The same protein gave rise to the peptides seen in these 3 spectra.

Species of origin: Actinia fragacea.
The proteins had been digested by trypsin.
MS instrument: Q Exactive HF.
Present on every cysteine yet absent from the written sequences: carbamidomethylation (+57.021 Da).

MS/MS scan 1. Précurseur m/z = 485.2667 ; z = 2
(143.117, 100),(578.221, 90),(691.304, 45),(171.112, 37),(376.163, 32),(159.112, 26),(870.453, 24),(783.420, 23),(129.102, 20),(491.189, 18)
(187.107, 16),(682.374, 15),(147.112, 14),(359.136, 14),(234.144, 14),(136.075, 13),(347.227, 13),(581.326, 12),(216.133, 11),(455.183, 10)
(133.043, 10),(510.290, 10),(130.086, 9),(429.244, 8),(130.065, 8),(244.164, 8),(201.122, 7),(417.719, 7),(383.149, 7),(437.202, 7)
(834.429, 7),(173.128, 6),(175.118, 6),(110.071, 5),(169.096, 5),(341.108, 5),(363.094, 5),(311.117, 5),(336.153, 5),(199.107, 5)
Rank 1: VSTTAYISK (very high)
What each peak is: 129.10 is y1-H2O, 130.09 is y1-NH3, 136.08 is imm. Y, 147.11 is y1, 159.11 is a2, 169.10 is b2-H2O, 187.11 is b2, 216.13 is y2-H2O, 234.14 is y2, 336.15 is internal-TAY, 347.23 is y3, 437.20 is internal-TTAY, 510.29 is y4, 581.33 is y5, 682.37 is y6, 783.42 is y7, 870.45 is y8

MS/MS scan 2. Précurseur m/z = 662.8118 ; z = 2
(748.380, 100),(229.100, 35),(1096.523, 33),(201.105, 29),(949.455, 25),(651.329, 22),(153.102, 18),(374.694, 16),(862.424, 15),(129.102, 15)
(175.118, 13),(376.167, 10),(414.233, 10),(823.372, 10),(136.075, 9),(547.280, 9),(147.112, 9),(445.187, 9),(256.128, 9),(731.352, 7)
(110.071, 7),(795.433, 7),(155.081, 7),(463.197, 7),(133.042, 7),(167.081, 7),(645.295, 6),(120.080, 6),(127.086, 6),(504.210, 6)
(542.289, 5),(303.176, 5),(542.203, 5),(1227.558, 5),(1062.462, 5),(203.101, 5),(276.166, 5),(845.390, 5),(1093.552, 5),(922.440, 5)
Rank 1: PMFSNPPNHGAR (very high)
What each peak is: 110.07 is imm. H, 120.08 is imm. F, 175.12 is y1, 201.11 is a2, 229.10 is b2, 303.18 is y3, 374.69 is y7^2, 376.17 is b3, 445.19 is b4-H2O, 463.20 is b4, 651.33 is y6, 731.35 is y7-NH3, 748.38 is y7, 845.39 is y8-NH3, 862.42 is y8, 949.46 is y9, 1096.52 is y10, 1227.56 is y11

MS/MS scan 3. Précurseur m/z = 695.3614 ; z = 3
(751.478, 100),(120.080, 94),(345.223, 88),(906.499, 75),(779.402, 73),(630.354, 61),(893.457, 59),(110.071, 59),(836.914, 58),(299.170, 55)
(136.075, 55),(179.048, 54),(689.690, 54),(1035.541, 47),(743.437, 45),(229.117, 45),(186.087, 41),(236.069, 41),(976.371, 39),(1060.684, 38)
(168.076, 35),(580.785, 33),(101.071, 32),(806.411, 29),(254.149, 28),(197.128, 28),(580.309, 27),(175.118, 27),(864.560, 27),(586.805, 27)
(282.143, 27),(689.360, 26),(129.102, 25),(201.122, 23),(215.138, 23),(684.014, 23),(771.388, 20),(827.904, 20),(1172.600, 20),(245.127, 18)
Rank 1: QGILDGTLNHEYLGIDGLR (very high)
What each peak is: 101.07 is a1, 110.07 is imm. H, 136.08 is imm. Y, 168.08 is b2-H2O, 175.12 is y1, 186.09 is b2, 197.13 is internal-TL-H2O, 201.12 is internal-LD-CO, 215.14 is internal-TL, 229.12 is internal-LD, 282.14 is b3-NH3, 299.17 is b3, 345.22 is y3, 580.79 is b11-H2O^2, 586.81 is y10^2, 630.35 is y6, 689.36 is precursor-H2O^3, 689.69 is precursor-NH3^3, 743.44 is y7, 779.40 is y14^2, 827.90 is y15-H2O^2, 836.91 is y15^2, 893.46 is y16^2, 906.50 is y8, 1035.54 is y9, 1172.60 is y10

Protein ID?
Aspartate aminotransferase (LOC116291719, A0A6P8HQA5, Actinia tenebrosa).

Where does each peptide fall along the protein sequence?
QGILDGTLNHEYLGIDGLR (64-82), VSTTAYISK (130-138), PMFSNPPNHGAR (294-305).

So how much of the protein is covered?
Coverage: 40 of 413 residues, 10%.